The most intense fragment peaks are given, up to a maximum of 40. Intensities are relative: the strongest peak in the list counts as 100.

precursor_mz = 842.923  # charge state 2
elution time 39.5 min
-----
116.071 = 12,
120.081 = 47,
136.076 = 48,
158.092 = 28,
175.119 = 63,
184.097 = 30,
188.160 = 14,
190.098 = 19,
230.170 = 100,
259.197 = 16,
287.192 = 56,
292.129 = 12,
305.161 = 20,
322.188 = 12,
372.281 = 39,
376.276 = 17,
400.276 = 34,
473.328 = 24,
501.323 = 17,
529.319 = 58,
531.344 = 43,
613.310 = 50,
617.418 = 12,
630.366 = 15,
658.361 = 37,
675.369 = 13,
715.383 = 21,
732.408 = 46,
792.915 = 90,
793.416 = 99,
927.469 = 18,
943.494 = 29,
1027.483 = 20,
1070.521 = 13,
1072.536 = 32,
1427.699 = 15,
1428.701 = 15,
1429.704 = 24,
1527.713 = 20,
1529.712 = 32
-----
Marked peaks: 175.119 [y1] | 322.188 [y2] | 613.310 [y4] | 1027.483 [y7] | 287.192 [b1] | 400.276 [b2] | 529.319 [b3] | 658.361 [b4] | 715.383 [b5] | 943.494 [b6] | 1072.536 [b7] | 158.092 [y1-NH3] | 305.161 [y2-NH3] | 259.197 [a1] | 372.281 [a2] | 501.323 [a3] | 630.366 [a4] | 292.129 [internal YQ] | 120.081 [imm F] | 136.076 [imm Y] | 230.170 [intact tag]
ID: [TMT6plex]-GLEEGK[Succinyl]EYQFR, 90%
Modifications: a TMT 6/10/11-plex tag on the N-terminus and succinylation on K6; Molecular formula: C72[13C]4H114N17[15N]O25; Share of listed intensity explained: 58%; Species: Mus musculus; Precursor neutral mass: 1683.831 Da

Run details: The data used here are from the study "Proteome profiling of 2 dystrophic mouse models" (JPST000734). Sample source (organism): Mus musculus. The sample: strain: C57BL/6 background; material: tibialis anterior muscle; health: mixed: healthy and Duchenne muscular dystrophy models; time: 80 weeks of age; multiplexed genotypes: wild type, mdx, mdx52 (3 mice each); fraction: IEF fraction 24. For digestion, trypsin was used. Which instrument and fragmentation? Q Exactive and HCD.